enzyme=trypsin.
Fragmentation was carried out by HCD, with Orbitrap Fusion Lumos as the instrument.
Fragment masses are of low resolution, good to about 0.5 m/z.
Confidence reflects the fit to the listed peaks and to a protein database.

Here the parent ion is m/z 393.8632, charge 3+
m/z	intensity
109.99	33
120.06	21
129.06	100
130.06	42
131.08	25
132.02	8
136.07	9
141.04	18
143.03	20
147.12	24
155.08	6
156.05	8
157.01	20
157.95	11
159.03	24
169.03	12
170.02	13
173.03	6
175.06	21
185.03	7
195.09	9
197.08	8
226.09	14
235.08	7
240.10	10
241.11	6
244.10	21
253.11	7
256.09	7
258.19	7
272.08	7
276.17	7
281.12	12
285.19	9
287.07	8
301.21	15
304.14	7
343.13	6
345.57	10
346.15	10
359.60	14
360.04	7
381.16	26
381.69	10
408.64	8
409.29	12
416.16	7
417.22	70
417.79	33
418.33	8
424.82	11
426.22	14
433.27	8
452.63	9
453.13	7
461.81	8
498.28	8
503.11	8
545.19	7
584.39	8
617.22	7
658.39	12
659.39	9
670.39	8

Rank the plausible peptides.
1. KESMPSLMEK | 0.85

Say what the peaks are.
y1-H2O 129.06 | y1 147.12 | b2-H2O 240.10 | y2 276.17 | b5²⁺ 287.07 | y5²⁺ 304.14 | b8²⁺ or y8-H2O²⁺ 452.63 | y8²⁺ 461.81